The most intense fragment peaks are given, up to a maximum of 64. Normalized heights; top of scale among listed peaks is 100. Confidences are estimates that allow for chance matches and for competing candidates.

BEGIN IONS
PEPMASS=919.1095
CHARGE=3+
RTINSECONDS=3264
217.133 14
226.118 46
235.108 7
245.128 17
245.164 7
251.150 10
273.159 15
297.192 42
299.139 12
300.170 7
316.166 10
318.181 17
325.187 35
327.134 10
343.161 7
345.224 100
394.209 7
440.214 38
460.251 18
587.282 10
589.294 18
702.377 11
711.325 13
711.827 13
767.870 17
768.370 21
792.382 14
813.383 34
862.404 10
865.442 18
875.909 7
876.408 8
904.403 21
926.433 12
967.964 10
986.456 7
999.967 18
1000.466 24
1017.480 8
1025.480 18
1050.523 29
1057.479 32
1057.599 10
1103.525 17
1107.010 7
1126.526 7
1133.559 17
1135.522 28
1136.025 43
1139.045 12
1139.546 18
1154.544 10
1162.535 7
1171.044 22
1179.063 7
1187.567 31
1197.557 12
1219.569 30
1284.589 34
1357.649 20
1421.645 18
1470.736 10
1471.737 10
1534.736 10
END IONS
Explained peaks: y3 +GLR 345.22 | y4 +D 460.25 | y5 +Q[+0.9840] 589.29 | y6 +I 702.38 | y7 +Y 865.44 | y9 +GQ 1050.52 | y10 +M[+15.9949] 1197.56 | y11 +S 1284.59 | y12 +H 1421.65 | y12²⁺ 711.33 | y13 +L 1534.74 | y13²⁺ 767.87 | y15²⁺ +TD 875.91 | y16²⁺ +T 926.43 | y17²⁺ +F 999.97 | y18²⁺ +D 1057.48 | y19²⁺ +V 1107.01 | y20²⁺ +G 1135.52 | y21²⁺ +A 1171.04 | y22²⁺ +P 1219.57 | y22³⁺ 813.38 | y23³⁺ +F 862.40 | b3 +GIF 318.18 | y10-CH4SO 1133.56 | y12-CH4SO 1357.65 | y13-CH4SO 1470.74 | y17-CH4SO²⁺ 967.96 | y18-CH4SO²⁺ 1025.48 | y20-CH4SO²⁺ 1103.53 | y20-H2O²⁺ 1126.53 | y21-CH4SO²⁺ 1139.05 | y21-NH3²⁺ 1162.54 | y22-CH4SO²⁺ 1187.57 | b3-H2O 300.17 | FP-CO internal 217.13 | PAG internal 226.12 | FP internal 245.13 | LH internal 251.15 | FPA internal 316.17 | PAGV internal 325.19 | AGVD internal 343.16 | PAGVD internal 440.21 | PAGVDF internal 587.28 | y12²⁺ 13C 711.83 | y13²⁺ 13C 768.37 | y15²⁺ 13C 876.41 | y17²⁺ 13C 1000.47 | y20²⁺ 13C 1136.03 | y21-CH4SO²⁺ 13C 1139.55 | y13-CH4SO 13C 1471.74
Peptide: GIFPAGVDFTTDLHSM[+15.9949]GQYIQ[+0.9840]DGLR, confident
Modified residues: oxidation on M16 and deamidation on Q21; Formula: C122H183N31O40S; Monoisotopic mass: 2754.2959 Da; Matched intensity: 85%; Bond coverage: 19 of 24; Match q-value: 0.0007

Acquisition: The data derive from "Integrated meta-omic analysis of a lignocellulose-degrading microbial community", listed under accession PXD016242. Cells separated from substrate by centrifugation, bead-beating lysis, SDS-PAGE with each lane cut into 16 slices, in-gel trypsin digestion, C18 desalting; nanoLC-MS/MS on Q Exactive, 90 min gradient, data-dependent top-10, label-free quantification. Experimental condition: organism: SEM1b microbial consortium (Ruminiclostridium thermocellum, Coprothermobacter proteolyticus, Methanothermobacter thermautotrophicus and others); material: cells from culture; medium: spruce cellulose medium; time: 23 h. Digest: trypsin. Fragmentation was carried out by HCD, with Q Exactive as the instrument.